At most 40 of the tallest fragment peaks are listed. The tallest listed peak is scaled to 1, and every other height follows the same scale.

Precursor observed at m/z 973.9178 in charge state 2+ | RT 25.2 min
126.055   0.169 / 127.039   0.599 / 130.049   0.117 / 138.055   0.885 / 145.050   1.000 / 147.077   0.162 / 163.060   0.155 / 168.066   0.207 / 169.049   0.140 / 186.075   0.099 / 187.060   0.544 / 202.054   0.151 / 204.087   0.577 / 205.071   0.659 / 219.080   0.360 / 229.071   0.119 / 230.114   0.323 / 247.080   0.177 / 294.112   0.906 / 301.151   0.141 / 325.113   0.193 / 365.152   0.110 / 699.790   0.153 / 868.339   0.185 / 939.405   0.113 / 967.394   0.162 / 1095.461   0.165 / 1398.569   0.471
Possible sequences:
* IEEDEDHVQSTDIAAM(ox)Q (0.90)
Mods: oxidation on M16; Precursor error: -0.0 ppm; Explained intensity: 33%; Backbone bonds with an ion: 7 of 16; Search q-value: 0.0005; Observed mass: 1945.821 Da; Cleavage: one end was not made by the enzyme; Stretches of unproven order: I1-H7, S10-D12, I13-A14
Assigned peaks:
126.055   0.169 <?> / 127.039   0.599 <?> / 130.049   0.117 <y1-17> / 138.055   0.885 <?> / 145.050   1.000 <?> / 147.077   0.162 <y1> / 163.060   0.155 <?> / 168.066   0.207 <?> / 169.049   0.140 <?> / 186.075   0.099 <?> / 187.060   0.544 <?> / 202.054   0.151 <?> / 204.087   0.577 <?> / 205.071   0.659 <?> / 219.080   0.360 <?> / 229.071   0.119 <?> / 230.114   0.323 <y2-64> / 247.080   0.177 <?> / 294.112   0.906 <y2> / 301.151   0.141 <y3-64> / 325.113   0.193 <?> / 365.152   0.110 <y3> / 699.790   0.153 <b12^2> / 868.339   0.185 <b7> / 939.405   0.113 <a8> / 967.394   0.162 <b8> / 1095.461   0.165 <b9> / 1398.569   0.471 <b12>

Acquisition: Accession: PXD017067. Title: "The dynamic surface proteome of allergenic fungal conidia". Proteins were cut into peptides with trypsin. Measurements were performed with Q Exactive as the instrument.